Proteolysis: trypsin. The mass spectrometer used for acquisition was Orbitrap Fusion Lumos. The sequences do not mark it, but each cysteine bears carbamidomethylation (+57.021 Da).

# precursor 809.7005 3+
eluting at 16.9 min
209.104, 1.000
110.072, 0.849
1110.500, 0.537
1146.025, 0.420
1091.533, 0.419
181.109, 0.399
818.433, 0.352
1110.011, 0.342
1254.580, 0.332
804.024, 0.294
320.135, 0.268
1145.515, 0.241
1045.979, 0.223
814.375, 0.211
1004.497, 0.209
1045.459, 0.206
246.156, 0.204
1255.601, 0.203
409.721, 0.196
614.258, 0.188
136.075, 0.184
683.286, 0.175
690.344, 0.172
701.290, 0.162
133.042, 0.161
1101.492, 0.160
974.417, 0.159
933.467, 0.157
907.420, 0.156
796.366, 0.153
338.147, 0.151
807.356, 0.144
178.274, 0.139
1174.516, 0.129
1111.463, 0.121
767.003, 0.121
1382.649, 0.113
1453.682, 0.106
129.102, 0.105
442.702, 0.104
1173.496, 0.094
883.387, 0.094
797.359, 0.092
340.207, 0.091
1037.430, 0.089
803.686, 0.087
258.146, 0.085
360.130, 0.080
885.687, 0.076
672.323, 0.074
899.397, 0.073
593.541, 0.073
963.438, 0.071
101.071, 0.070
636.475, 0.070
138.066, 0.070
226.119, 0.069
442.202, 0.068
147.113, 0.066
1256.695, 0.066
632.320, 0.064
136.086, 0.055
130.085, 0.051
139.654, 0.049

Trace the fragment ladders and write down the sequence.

With m/z 809.7005 and charge 3+, the precursor has a neutral mass of 2426.080 Da.

y ions, from the C-terminus, starting at water plus a proton (19.018):
y1 147.113: +128.095 = K
y 690.344: +543.231 = a gap, not read here
y 818.433: +128.089 = K
y 933.467: +115.034 = D
y 1004.497: +71.030 = A
y 1091.533: +87.036 = S
y 1254.580: +163.047 = Y
y 1382.649: +128.069 = Q
y 1453.682: +71.033 = A
MH+ exceeds the last y ion by 973.40, corresponding to a gap, not read here

b series, read from the N-terminus, beginning at a proton (1.007):
b2 209.104: +208.097 = a gap (could be A + H, in either order)
b3 338.147: +129.043 = E
b5 614.258: +276.111 = a gap (could be E + F, in either order)
b6 701.290: +87.032 = S
b7 814.375: +113.085 = L/I
b8 974.417: +160.042 = C(+57.02)
b9 1045.459: +71.042 = A

That gives (208.097 Da)E(276.111 Da)SLCAQYSADK(543.231 Da)K; these steps do not settle the rest. Read L as L or I.

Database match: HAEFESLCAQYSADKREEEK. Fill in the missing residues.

- HA: calculated 208.096, observed 208.097
- FE: calculated 276.111, observed 276.111
- REEE: calculated 543.229, observed 543.231
Total: 2426.081 Da calculated, 2426.080 Da from the precursor.

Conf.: high, 99%
Ion assignments: 101.071 [Q immonium]; 110.072 [H immonium]; 129.102 [y1-H2O]; 130.085 [y1-NH3]; 133.042 [C(cam) immonium]; 136.075 [Y immonium]; 147.113 [y1]; 181.109 [a2]; 209.104 [b2]; 258.146 [y2-H2O]; 320.135 [b3-H2O]; 338.147 [b3]; 409.721 [y6²⁺]; 614.258 [b5]; 672.323 [y5-H2O]; 683.286 [b6-H2O]; 690.344 [y5]; 701.290 [b6]; 796.366 [b7-H2O]; 803.686 [precursor-H2O³⁺]; 804.024 [precursor-NH3³⁺]; 807.356 [y13²⁺]; 814.375 [b7]; 818.433 [y6]; 907.420 [y15²⁺]; 933.467 [y7]; 963.438 [y16-NH3²⁺]; 974.417 [b8]; 1004.497 [y8]; 1045.459 [b9]; 1091.533 [y9]; 1101.492 [y18-NH3²⁺]; 1110.011 [y18²⁺]; 1145.515 [y19²⁺]; 1146.025 [y19²⁺ isotope]; 1173.496 [b10]; 1254.580 [y10]; 1382.649 [y11]; 1453.682 [y12]